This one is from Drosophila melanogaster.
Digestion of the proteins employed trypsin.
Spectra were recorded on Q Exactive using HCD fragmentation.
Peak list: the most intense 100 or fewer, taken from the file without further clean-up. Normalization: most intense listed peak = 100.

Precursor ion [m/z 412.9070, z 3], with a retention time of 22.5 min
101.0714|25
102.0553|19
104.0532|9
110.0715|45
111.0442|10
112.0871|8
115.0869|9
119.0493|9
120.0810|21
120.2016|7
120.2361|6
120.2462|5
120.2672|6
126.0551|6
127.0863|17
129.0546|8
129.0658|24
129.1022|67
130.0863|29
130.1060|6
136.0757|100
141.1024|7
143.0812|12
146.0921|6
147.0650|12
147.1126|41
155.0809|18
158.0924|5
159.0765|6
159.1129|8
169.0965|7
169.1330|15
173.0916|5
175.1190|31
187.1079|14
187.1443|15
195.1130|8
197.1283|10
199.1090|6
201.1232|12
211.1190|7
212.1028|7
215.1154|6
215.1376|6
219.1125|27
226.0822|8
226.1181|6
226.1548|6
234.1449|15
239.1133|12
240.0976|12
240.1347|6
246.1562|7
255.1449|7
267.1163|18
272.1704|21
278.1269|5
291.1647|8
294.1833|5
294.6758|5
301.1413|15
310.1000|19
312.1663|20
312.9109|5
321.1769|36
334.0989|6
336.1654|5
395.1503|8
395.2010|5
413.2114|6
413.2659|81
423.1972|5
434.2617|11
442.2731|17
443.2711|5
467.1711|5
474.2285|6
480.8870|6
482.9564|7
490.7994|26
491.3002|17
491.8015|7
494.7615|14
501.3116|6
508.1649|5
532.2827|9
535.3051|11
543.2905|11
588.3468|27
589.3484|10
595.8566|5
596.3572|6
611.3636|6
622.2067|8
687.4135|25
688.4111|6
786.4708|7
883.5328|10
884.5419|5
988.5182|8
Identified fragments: 175.1190 (y1) | 272.1704 (y2) | 501.3116 (y4) | 588.3468 (y5) | 294.6758 (y5(2+)) | 687.4135 (y6) | 786.4708 (y7) | 883.5328 (y8) | 442.2731 (y8(2+)) | 490.7994 (y9(2+)) | 158.0924 (y1-NH3) | 255.1449 (y2-NH3) | 239.1133 (b2-H2O) | 240.0976 (b2-NH3) | 336.1654 (b3-H2O) | 532.2827 (b5-H2O) | 101.0714 (a1) | 112.0871 (imm(R-NH3)) | 491.3002 (y9(2+) iso1) | 491.8015 (y9(2+) iso2) | 589.3484 (y5 iso1) | 688.4111 (y6 iso1) | 884.5419 (y8 iso1)
Potential peptides:
1. QQPPVVSTKPR (confident, 99%)
Modifications: none; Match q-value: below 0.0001; Protein match: Guanylate kinase-associated protein mars (mars, Q7K3L1); Position in protein: 289-299; Organism: Drosophila melanogaster; Residues the ladder does not order: T8-K9